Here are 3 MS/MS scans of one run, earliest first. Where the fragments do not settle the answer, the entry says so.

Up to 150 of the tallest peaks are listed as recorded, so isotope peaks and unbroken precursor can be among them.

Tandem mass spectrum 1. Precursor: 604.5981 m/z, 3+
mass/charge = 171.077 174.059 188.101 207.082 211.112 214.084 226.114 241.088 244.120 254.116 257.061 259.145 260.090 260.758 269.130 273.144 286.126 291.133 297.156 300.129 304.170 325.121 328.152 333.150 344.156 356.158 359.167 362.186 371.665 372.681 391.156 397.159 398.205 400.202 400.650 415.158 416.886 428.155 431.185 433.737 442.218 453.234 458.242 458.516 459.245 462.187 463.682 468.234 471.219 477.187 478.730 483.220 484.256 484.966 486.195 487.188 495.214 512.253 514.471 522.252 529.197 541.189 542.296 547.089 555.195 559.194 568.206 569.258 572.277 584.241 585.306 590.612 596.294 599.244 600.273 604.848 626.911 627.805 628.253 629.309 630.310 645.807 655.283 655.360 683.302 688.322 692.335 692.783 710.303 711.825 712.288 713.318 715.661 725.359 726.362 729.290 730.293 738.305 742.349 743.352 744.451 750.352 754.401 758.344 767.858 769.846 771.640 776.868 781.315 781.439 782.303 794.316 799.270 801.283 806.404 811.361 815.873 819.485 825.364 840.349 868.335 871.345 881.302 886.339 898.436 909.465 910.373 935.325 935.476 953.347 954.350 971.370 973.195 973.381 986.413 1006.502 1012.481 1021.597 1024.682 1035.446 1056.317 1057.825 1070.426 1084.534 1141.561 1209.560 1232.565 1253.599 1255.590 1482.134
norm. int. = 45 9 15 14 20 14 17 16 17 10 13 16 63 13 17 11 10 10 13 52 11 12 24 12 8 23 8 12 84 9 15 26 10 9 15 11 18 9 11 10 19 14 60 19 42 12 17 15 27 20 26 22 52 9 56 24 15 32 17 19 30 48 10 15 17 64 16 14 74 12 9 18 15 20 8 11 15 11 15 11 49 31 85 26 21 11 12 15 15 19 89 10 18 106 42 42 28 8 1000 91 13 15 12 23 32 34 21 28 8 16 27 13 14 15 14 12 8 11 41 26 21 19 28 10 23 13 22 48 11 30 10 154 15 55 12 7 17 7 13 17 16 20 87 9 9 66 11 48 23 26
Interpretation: DGSP(+15.99)GEP(+15.99)GANGVP(+15.99)GNPGER - very low
Neutral mass: 1810.772 Da
Fragment ions: int P(+15.99)G at 171.077; b3 at 260.090; int GANG at 300.129; y3-NH3 at 344.156; int P(+15.99)GAN at 356.158; y4 at 458.242; b6-H2O at 541.189; b6 at 559.194; y5 at 572.277; y6 at 629.309; y14-NH3(2+) at 683.302; y15-NH3(2+) at 711.825; y7 at 742.349; y7 isotope at 743.352; y16-H2O(2+) at 767.858; y16(2+) at 776.868; b9-H2O at 782.303; y17-H2O(2+) at 811.361; y9 at 898.436; b11-H2O at 953.347; b11-H2O isotope at 954.350; b11 at 971.370; y10 at 1012.481; b12 at 1070.426; y13 at 1253.599

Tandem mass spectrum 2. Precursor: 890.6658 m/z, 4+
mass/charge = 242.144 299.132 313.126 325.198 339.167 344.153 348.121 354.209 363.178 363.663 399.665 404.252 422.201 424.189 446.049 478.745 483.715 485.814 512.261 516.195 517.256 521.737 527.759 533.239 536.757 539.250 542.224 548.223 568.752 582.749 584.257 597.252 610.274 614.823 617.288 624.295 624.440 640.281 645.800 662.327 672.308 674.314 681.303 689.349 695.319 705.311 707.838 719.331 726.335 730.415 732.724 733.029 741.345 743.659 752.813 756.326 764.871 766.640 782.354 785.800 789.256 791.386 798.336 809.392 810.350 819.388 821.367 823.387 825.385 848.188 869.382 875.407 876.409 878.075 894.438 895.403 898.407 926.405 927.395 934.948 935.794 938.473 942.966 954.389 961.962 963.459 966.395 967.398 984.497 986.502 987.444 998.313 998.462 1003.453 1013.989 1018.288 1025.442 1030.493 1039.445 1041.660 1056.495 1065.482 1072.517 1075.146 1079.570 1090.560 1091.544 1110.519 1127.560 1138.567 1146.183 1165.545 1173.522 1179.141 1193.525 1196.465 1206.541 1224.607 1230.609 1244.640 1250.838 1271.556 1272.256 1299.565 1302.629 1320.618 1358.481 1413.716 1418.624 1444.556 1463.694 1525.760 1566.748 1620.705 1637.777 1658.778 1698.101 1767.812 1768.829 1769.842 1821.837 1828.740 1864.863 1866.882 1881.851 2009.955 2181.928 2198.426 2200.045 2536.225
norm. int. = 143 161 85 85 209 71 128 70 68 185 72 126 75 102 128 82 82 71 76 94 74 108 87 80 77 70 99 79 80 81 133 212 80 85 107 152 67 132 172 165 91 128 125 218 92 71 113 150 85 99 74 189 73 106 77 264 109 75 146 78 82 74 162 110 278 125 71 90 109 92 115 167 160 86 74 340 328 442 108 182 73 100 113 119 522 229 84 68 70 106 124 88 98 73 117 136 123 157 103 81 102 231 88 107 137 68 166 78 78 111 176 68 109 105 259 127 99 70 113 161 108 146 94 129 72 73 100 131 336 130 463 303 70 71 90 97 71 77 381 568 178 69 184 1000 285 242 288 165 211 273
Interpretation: GAP(+15.99)GDRGEP(+15.99)GPP(+15.99)GPAGFAGPP(+15.99)GADGQPGAKGEP(+15.99)GDTGVK - very low; alternatively GAP(+15.99)GDRGEP(+15.99)GP(+15.99)PGPAGFAGPP(+15.99)GADGQPGAKGEP(+15.99)GDTGVK - very low
Neutral mass: 3558.634 Da
Fragment ions under the best match: b4 at 299.132; int P(+15.99)GPA at 339.167; y4 at 404.252; int P(+15.99)GADGQ at 542.224; b12(2+) at 568.752; b13(2+) at 597.252; y13(2+) at 614.823; b14(2+) at 645.800; y7-NH3 at 672.308; b15(2+) at 681.303; y7 at 689.349; b8 at 756.326; y16(2+) at 764.871; y17-H2O(2+) at 791.386; b18-NH3(2+) at 810.350; b9 at 869.382; y9 at 875.407; y38(4+) at 876.409; a10 at 898.407; b10 at 926.405; y10-NH3 at 986.502; b24-NH3(2+) at 1065.482; b13 at 1193.525; b27-NH3(2+) at 1206.541; y15 at 1413.716; b16 at 1418.624; b36-NH3(2+) at 1620.705; y19 at 1769.842; y20 at 1866.882

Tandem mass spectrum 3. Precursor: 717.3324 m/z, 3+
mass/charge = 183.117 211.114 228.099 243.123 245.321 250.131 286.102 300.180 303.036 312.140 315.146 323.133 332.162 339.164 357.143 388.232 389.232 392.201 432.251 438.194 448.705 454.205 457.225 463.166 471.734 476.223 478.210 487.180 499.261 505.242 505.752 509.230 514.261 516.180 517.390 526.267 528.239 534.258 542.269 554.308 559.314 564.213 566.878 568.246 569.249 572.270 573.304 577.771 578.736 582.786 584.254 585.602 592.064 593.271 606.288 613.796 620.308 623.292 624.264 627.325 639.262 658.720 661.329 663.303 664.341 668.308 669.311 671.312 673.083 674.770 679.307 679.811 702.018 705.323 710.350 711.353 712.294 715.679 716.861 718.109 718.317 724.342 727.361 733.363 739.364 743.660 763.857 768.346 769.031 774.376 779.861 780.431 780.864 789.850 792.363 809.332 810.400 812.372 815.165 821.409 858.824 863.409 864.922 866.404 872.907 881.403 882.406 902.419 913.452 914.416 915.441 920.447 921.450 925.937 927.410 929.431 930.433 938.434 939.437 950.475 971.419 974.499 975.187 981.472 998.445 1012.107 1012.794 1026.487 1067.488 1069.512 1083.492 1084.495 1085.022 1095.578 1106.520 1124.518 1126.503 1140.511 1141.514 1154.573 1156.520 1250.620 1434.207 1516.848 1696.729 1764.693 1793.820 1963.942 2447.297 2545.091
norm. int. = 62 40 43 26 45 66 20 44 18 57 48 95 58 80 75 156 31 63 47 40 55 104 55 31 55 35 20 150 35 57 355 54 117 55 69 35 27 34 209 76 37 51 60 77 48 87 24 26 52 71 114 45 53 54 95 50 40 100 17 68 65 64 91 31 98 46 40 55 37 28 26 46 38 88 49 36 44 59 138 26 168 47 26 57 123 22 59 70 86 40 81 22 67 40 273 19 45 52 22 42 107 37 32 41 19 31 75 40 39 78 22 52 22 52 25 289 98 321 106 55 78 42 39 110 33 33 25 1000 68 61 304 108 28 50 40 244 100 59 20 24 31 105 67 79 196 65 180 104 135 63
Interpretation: unassigned
Neutral mass: 2148.975 Da

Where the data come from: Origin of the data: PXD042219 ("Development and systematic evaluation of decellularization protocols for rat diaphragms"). Organism of origin: Rattus norvegicus. About 5 mg decellularized diaphragm tissue was homogenized and lyophilized, then digested by filter-aided sample preparation (FASP). Nano-LC (UltiMate 3000) coupled to an ESI-QTOF Impact II mass spectrometer. Protein digestion was performed with trypsin. MS/MS acquired on impact II.